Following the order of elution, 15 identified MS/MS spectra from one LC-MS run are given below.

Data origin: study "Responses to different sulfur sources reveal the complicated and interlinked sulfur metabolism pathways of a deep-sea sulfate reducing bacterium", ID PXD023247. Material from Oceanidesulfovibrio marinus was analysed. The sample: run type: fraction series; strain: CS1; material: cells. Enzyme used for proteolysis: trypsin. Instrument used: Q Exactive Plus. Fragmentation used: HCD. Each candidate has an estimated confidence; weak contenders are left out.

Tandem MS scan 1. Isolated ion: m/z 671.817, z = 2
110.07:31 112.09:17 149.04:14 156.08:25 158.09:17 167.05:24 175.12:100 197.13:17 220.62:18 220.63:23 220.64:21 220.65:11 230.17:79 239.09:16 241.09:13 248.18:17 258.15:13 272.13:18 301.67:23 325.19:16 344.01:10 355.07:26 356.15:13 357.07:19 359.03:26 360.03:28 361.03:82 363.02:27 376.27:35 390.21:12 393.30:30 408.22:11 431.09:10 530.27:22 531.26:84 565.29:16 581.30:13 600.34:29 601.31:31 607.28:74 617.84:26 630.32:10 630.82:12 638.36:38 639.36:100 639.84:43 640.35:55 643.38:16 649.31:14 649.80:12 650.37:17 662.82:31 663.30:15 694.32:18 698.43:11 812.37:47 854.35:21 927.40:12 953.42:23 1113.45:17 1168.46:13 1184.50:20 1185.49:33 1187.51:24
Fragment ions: 175.12 [y1] | 390.21 [y3] | 649.31 [y5] | 812.37 [y6] | 927.40 [y7] | 531.26 [b3] | 694.32 [b4] | 854.35 [b5] | 953.42 [b6] | 158.09 [y1-NH3] | 272.13 [y2-NH3] | 663.30 [prec-NH3^2] | 112.09 [Imm-R-NH3] | 230.17 [tag ion]
Putative IDs:
- [TMT6plex]-GEDYC[Carbamidomethyl]VTNR (0.99)
Bond coverage: 6 of 8 | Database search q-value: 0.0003 | Species: Oceanidesulfovibrio marinus | Stretches of unproven order: G1-E2, T7-N8

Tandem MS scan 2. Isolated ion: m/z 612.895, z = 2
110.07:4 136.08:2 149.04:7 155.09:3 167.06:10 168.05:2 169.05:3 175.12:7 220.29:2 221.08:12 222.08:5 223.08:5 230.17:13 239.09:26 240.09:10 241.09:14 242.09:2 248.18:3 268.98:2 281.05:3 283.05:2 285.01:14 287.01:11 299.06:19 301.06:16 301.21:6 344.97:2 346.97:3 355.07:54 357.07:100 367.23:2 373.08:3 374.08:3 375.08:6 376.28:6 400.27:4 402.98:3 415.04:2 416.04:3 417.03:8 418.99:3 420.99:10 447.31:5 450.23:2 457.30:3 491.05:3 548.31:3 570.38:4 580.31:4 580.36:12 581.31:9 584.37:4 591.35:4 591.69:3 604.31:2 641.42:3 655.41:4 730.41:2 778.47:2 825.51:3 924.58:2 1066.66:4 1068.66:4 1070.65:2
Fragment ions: 376.28 [y1] | 447.31 [y2] | 584.37 [y3] | 655.41 [y4] | 825.51 [y6] | 924.58 [y7] | 301.21 [b1] | 400.27 [b2] | 457.30 [b3] | 570.38 [b4] | 641.42 [b5] | 778.47 [b6] | 110.07 [Imm-H] | 230.17 [tag ion]
Putative IDs:
- [TMT6plex]-AVGIAHAK[TMT6plex] (0.90)
Bond coverage: 7 of 7 | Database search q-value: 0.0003 | Species: Oceanidesulfovibrio marinus | Stretches of unproven order: none

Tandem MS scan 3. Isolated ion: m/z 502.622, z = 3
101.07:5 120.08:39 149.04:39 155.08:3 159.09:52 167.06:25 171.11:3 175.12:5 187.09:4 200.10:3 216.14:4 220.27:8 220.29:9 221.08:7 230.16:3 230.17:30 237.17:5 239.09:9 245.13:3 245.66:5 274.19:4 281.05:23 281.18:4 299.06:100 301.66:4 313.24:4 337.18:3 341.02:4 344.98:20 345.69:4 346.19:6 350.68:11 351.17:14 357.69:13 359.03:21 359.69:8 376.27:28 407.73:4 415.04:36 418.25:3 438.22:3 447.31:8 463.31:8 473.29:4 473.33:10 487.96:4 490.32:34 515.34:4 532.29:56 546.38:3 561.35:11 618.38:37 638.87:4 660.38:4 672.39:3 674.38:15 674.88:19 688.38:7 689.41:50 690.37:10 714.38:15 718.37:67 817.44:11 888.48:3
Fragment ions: 376.27 [y1] | 490.32 [y2] | 245.66 [y2^2] | 561.35 [y3] | 281.18 [y3^2] | 618.38 [y4] | 689.41 [y5] | 418.25 [b2] | 532.29 [b3] | 718.37 [b4] | 817.44 [b5] | 888.48 [b6] | 473.29 [y2-NH3] | 672.39 [y5-NH3] | 690.37 [a4] | 200.10 [int(AGA)] | 159.09 [Imm-W] | 230.17 [tag ion]
Putative IDs:
- [TMT6plex]-STNWVAGANK[TMT6plex] (0.99)
Bond coverage: 8 of 9 | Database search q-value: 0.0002 | Species: Oceanidesulfovibrio marinus | Stretches of unproven order: S1-T2

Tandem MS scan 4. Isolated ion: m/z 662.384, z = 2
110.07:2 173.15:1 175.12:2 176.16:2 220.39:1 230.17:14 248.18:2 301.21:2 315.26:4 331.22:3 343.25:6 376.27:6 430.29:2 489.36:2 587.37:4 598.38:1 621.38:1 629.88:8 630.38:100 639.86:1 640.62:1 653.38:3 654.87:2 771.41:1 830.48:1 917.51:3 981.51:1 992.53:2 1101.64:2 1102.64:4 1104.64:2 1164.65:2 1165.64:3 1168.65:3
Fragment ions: 376.27 [y1] | 489.36 [y2] | 981.51 [y6] | 343.25 [b1] | 430.29 [b2] | 830.48 [y5-CH4SO] | 917.51 [y6-CH4SO] | 771.41 [b5-CH4SO] | 315.26 [a1] | 630.38 [prec-CH4SO^2] | 653.38 [prec-H2O^2] | 230.17 [tag ion]
Putative IDs:
- [TMT6plex]-ISM[Oxidation]EELK[TMT6plex] (0.90)
Bond coverage: 4 of 6 | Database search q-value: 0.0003 | Species: Oceanidesulfovibrio marinus | Stretches of unproven order: M3-E5

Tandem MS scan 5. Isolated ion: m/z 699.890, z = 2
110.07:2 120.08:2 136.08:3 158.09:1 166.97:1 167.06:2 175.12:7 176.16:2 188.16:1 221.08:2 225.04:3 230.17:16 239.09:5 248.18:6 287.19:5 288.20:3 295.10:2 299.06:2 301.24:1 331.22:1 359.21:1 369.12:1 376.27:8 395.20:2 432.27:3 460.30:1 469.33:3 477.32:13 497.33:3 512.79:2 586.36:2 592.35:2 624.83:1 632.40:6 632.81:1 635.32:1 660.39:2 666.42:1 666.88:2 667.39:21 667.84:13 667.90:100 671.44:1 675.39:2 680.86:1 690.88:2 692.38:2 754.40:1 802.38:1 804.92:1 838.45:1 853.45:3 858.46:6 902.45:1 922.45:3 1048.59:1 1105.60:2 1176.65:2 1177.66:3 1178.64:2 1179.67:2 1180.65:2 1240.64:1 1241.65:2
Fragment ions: 376.27 [y1] | 477.32 [y2] | 592.35 [y3] | 902.45 [y5] | 287.19 [b1] | 497.33 [b3] | 660.39 [b4] | 922.45 [b6] | 460.30 [y2-NH3] | 675.39 [y4-CH4SO] | 838.45 [y5-CH4SO] | 1048.59 [y7-CH4SO] | 858.46 [b6-CH4SO] | 469.33 [a3] | 632.40 [a4] | 690.88 [prec-H2O^2] | 136.08 [Imm-Y] | 230.17 [tag ion]
Putative IDs:
- [TMT6plex]-GPIYM[Oxidation]DTK[TMT6plex] (0.90)
Bond coverage: 6 of 7 | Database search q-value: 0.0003 | Species: Oceanidesulfovibrio marinus | Stretches of unproven order: P2-I3

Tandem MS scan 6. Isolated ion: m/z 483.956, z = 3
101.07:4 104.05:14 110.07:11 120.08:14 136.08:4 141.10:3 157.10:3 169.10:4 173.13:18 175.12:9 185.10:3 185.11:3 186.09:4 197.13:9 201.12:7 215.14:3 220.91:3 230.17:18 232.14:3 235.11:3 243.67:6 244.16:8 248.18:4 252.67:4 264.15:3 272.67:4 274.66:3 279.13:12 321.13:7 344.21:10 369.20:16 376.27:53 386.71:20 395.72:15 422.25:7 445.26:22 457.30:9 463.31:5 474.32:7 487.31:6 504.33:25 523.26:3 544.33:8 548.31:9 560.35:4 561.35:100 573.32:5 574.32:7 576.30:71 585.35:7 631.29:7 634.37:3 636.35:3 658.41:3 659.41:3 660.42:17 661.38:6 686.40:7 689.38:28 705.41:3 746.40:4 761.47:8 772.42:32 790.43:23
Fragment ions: 376.27 [y1] | 504.33 [y2] | 252.67 [y2^2] | 561.35 [y3] | 660.42 [y4] | 761.47 [y5] | 344.21 [b2] | 445.26 [b3] | 576.30 [b4] | 689.38 [b5] | 790.43 [b6] | 487.31 [y2-NH3] | 244.16 [y2-NH3^2] | 544.33 [y3-NH3] | 272.67 [y3-NH3^2] | 772.42 [b6-H2O] | 548.31 [a4] | 157.10 [int(VG)] | 173.13 [int(TV-CO)] | 186.09 [int(GQ)] | 197.13 [int(IT-H2O)] | 201.12 [int(TV)] | 215.14 [int(IT)] | 101.07 [Imm-Q] | 104.05 [Imm-M] | 230.17 [tag ion]
Putative IDs:
- [TMT6plex]-GGTMITVGQK[TMT6plex] (0.99)
Bond coverage: 8 of 9 | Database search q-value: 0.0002 | Species: Oceanidesulfovibrio marinus | Stretches of unproven order: G1-G2

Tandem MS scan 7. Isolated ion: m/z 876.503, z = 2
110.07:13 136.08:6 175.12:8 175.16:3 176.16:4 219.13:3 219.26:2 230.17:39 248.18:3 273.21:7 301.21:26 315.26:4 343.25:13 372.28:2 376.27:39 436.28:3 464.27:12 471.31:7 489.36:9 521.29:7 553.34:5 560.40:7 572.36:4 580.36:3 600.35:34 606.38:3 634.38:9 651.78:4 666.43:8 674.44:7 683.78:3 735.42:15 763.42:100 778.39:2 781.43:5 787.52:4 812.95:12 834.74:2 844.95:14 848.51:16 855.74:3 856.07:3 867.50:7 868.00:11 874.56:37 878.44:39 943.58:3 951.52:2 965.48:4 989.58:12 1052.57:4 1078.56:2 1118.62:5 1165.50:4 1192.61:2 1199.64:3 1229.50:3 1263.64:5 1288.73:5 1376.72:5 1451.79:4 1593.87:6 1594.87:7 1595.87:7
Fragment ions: 376.27 [y1] | 489.36 [y2] | 560.40 [y3] | 674.44 [y4] | 787.52 [y5] | 874.56 [y6] | 989.58 [y7] | 1118.62 [y8] | 1288.73 [y10] | 1451.79 [y11] | 301.21 [b1] | 464.27 [b2] | 521.29 [b3] | 634.38 [b4] | 763.42 [b5] | 878.44 [b6] | 965.48 [b7] | 1078.56 [b8] | 1192.61 [b9] | 1263.64 [b10] | 1376.72 [b11] | 273.21 [a1] | 436.28 [a2] | 606.38 [a4] | 735.42 [a5] | 867.50 [prec-H2O^2] | 136.08 [Imm-Y] | 230.17 [tag ion] | 868.00 [prec-H2O^2 13C]
Putative IDs:
- [TMT6plex]-AYGLEDSINAIK[TMT6plex] (0.99)
Bond coverage: 11 of 11 | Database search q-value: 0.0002 | Species: Oceanidesulfovibrio marinus | Stretches of unproven order: none

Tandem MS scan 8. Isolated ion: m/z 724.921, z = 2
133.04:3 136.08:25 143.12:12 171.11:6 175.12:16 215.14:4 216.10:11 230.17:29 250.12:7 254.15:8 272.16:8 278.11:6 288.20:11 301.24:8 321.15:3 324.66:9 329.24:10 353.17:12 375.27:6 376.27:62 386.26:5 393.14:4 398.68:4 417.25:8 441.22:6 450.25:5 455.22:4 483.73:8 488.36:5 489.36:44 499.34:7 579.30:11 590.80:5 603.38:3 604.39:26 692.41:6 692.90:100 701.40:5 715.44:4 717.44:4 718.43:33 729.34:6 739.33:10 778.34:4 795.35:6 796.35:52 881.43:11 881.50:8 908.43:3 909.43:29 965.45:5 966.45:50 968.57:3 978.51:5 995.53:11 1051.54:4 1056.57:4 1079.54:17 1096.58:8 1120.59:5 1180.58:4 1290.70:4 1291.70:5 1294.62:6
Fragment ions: 175.12 [y1] | 692.41 [y6] | 1120.59 [y10] | 329.24 [b1] | 386.26 [b2] | 321.15 [y2-NH3] | 301.24 [a1] | 136.08 [Imm-Y] | 230.17 [tag ion]
Putative IDs:
- [TMT6plex]-VGEIEGVVVYR (0.90)
Bond coverage: 4 of 10 | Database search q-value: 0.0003 | Stretches of unproven order: E3-E5, G6-Y10
Probably co-isolated: [TMT6plex]-GYEC[Carbamidomethyl]GIGLTNYNDIK[TMT6plex]/3 at m/z 725.71, with 376.27 [y1] | 450.25 [b2] | 489.36 [y2] | 579.30 [b3] | 604.39 [y3] | 718.43 [y4] | 739.33 [b4] | 796.35 [b5] | 909.43 [b6] | 966.45 [b7] | 995.53 [y6] | 1079.54 [b8] | 1096.58 [y7] | 1180.58 [b9]

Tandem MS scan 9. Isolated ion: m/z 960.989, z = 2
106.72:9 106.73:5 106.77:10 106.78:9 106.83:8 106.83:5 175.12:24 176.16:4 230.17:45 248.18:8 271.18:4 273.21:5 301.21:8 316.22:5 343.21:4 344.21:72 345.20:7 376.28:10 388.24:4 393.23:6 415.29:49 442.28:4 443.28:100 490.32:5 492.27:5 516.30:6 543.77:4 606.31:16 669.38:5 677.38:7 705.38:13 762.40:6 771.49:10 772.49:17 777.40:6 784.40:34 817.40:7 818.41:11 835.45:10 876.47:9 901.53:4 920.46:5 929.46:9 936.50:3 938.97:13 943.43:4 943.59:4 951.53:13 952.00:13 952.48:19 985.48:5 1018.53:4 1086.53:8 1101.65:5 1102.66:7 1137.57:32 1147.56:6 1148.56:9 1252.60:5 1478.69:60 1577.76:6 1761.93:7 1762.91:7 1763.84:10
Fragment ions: 175.12 [y1] | 835.45 [y7] | 936.50 [y8] | 1137.57 [y10] | 1252.60 [y11] | 1478.69 [y13] | 1577.76 [y14] | 344.21 [b1] | 443.28 [b2] | 669.38 [b4] | 784.40 [b5] | 985.48 [b7] | 1086.53 [b8] | 271.18 [y2-NH3] | 316.22 [a1] | 415.29 [a2] | 952.48 [prec-NH3^2] | 230.17 [tag ion]
Putative IDs:
- [TMT6plex]-NVPEDSNTPTFAMLR (0.99)
Bond coverage: 7 of 14 | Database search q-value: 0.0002 | Species: Oceanidesulfovibrio marinus | Stretches of unproven order: P3-E4, S6-N7, P9-L14

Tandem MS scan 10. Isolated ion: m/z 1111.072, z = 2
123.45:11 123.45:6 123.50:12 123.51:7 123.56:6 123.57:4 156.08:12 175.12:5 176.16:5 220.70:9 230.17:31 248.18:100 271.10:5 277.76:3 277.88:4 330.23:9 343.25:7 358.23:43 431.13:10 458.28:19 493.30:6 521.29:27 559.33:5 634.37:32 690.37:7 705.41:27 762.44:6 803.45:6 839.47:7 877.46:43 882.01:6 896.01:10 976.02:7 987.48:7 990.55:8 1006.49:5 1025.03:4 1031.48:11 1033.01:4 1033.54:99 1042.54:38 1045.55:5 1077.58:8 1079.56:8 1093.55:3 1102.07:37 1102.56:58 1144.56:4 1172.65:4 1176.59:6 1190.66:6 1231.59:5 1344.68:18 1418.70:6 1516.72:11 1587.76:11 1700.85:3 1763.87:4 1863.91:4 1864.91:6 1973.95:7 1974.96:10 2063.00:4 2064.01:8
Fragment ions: 175.12 [y1] | 1006.49 [y9] | 1176.59 [y11] | 1418.70 [y13] | 1763.87 [y16] | 343.25 [b1] | 458.28 [b2] | 559.33 [b3] | 690.37 [b4] | 803.45 [b5] | 1045.55 [b7] | 1102.56 [b8] | 1102.07 [prec-H2O^2] | 230.17 [tag ion]
Putative IDs:
- [TMT6plex]-LDTMLNQGINQSSLSQSR (0.99)
Bond coverage: 9 of 17 | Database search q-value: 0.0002 | Species: Oceanidesulfovibrio marinus | Stretches of unproven order: N6-Q7, N10-S17

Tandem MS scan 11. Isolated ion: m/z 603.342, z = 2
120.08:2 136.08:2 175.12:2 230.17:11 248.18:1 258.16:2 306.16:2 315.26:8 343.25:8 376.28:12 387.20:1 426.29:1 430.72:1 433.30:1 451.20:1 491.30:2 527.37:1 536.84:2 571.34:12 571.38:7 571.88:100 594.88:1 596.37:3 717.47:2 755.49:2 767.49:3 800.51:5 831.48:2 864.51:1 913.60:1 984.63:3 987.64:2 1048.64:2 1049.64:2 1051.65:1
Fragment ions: 175.12 [y1] | 451.20 [y3] | 343.25 [b1] | 527.37 [b3] | 755.49 [b5] | 258.16 [y2-CH4SO] | 387.20 [y3-CH4SO] | 315.26 [a1] | 571.34 [prec-CH4SO^2] | 230.17 [tag ion]
Putative IDs:
- [TMT6plex]-LIAIDEM[Oxidation]R (0.90)
Bond coverage: 4 of 7 | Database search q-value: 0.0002 | Species: Oceanidesulfovibrio marinus | Stretches of unproven order: I2-A3, I4-D5, E6-M7

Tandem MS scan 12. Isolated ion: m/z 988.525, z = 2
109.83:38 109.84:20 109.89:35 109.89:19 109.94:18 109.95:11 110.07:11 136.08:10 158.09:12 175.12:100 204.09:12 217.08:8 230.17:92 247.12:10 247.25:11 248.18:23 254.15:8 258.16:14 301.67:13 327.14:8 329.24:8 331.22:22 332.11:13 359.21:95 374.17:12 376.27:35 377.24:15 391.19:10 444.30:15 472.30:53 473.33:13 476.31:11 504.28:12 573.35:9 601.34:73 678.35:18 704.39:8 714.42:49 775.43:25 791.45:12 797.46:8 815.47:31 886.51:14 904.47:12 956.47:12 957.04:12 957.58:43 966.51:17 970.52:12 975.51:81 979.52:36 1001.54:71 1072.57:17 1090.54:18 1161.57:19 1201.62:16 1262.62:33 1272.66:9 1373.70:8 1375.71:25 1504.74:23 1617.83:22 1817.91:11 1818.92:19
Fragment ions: 175.12 [y1] | 391.19 [y3] | 504.28 [y4] | 704.39 [y6] | 775.43 [y7] | 904.47 [y8] | 975.51 [y9] | 1090.54 [y10] | 1161.57 [y11] | 1262.62 [y12] | 1375.71 [y13] | 1504.74 [y14] | 1617.83 [y15] | 359.21 [b1] | 472.30 [b2] | 601.34 [b3] | 714.42 [b4] | 815.47 [b5] | 886.51 [b6] | 1001.54 [b7] | 1072.57 [b8] | 1201.62 [b9] | 1272.66 [b10] | 1373.70 [b11] | 158.09 [y1-NH3] | 374.17 [y3-NH3] | 797.46 [b5-H2O] | 331.22 [a1] | 444.30 [a2] | 573.35 [a3] | 979.52 [prec-H2O^2] | 217.08 [int(SE)] | 230.17 [tag ion]
Putative IDs:
- [TMT6plex]-EIELTADAEATVLSER (0.99)
Bond coverage: 14 of 15 | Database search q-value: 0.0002 | Stretches of unproven order: S14-E15

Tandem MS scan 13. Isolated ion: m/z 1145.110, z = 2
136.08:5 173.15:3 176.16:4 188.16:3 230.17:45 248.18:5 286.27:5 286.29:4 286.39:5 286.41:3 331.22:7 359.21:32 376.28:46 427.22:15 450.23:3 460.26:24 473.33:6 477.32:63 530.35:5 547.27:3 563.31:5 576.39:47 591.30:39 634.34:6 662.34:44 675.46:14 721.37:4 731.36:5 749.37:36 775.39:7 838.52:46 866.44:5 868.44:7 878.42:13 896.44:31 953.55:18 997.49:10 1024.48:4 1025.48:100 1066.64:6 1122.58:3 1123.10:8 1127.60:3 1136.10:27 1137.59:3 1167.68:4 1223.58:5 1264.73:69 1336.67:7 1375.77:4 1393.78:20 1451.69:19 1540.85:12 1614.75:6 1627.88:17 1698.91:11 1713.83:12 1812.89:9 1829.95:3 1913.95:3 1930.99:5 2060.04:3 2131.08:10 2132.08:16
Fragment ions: 376.28 [y1] | 477.32 [y2] | 576.39 [y3] | 675.46 [y4] | 838.52 [y5] | 953.55 [y6] | 1066.64 [y7] | 1167.68 [y8] | 1264.73 [y9] | 1393.78 [y10] | 1540.85 [y11] | 1627.88 [y12] | 1698.91 [y13] | 1829.95 [y14] | 1930.99 [y15] | 359.21 [b1] | 460.26 [b2] | 591.30 [b3] | 662.34 [b4] | 749.37 [b5] | 896.44 [b6] | 1025.48 [b7] | 1223.58 [b9] | 1336.67 [b10] | 1451.69 [b11] | 1614.75 [b12] | 1713.83 [b13] | 1812.89 [b14] | 1913.95 [b15] | 1375.77 [y10-H2O] | 731.36 [b5-H2O] | 878.42 [b6-H2O] | 331.22 [a1] | 563.31 [a3] | 634.34 [a4] | 721.37 [a5] | 868.44 [a6] | 997.49 [a7] | 1136.10 [prec-H2O^2] | 427.22 [int(PTID)] | 136.08 [Imm-Y] | 230.17 [tag ion]
Putative IDs:
- [TMT6plex]-ETMASFEPTIDYVVTK[TMT6plex] (0.99)
Bond coverage: 15 of 15 | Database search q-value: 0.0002 | Species: Oceanidesulfovibrio marinus | Stretches of unproven order: none

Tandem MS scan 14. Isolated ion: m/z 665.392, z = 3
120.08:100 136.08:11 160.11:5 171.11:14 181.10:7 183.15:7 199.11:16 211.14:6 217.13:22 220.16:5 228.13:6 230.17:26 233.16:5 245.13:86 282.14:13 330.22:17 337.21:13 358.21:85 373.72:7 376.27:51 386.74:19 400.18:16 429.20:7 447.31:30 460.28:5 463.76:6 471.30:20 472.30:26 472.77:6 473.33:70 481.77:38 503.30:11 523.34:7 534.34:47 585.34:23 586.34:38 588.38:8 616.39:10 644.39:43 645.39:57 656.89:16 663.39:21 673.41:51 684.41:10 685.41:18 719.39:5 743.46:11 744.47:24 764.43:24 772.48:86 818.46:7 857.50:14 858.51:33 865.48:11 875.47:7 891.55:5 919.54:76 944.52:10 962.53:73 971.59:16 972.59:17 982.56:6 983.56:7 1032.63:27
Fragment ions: 376.27 [y1] | 447.31 [y2] | 534.34 [y3] | 663.39 [y4] | 764.43 [y5] | 865.48 [y6] | 962.53 [y7] | 481.77 [y7^2] | 503.30 [b3] | 616.39 [b4] | 673.41 [b5] | 772.48 [b6] | 919.54 [b7] | 1032.63 [b8] | 373.72 [y5-H2O^2] | 944.52 [y7-H2O] | 472.77 [y7-H2O^2] | 891.55 [a7] | 171.11 [int(LG)] | 181.10 [int(PT-H2O)] | 183.15 [int(IP-CO)] | 199.11 [int(PT)] | 211.14 [int(IP)] | 358.21 [int(FIP)] | 429.20 [int(PTTE)] | 120.08 [Imm-F] | 230.17 [tag ion]
Putative IDs:
- [TMT6plex]-SSVLGVFIPTTESAK[TMT6plex] (0.99)
Bond coverage: 12 of 14 | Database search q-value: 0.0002 | Species: Oceanidesulfovibrio marinus | Stretches of unproven order: S1-V3

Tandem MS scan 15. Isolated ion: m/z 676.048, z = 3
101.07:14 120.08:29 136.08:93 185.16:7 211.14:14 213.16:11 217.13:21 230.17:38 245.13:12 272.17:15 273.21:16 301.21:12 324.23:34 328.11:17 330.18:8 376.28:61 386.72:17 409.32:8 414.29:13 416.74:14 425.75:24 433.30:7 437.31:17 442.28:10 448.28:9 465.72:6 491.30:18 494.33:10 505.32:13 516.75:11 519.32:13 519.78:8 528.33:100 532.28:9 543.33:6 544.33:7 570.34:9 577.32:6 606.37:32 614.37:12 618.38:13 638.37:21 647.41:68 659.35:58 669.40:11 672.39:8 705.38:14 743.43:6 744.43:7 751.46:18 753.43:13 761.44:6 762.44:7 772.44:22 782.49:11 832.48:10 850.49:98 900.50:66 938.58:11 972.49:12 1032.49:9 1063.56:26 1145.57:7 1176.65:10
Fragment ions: 376.28 [y1] | 505.32 [y2] | 606.37 [y3] | 753.43 [y4] | 850.49 [y5] | 425.75 [y5^2] | 544.33 [b3] | 659.35 [b4] | 772.44 [b5] | 900.50 [b6] | 1063.56 [b7] | 1176.65 [b8] | 832.48 [y5-H2O] | 416.74 [y5-H2O^2] | 211.14 [int(LP)] | 217.13 [int(PF-CO)] | 245.13 [int(PF)] | 101.07 [Imm-Q] | 120.08 [Imm-F] | 136.08 [Imm-Y] | 230.17 [tag ion]
Putative IDs:
- [TMT6plex]-SLNDLQYLPFTEK[TMT6plex] (0.99)
Bond coverage: 10 of 12 | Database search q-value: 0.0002 | Stretches of unproven order: S1-N3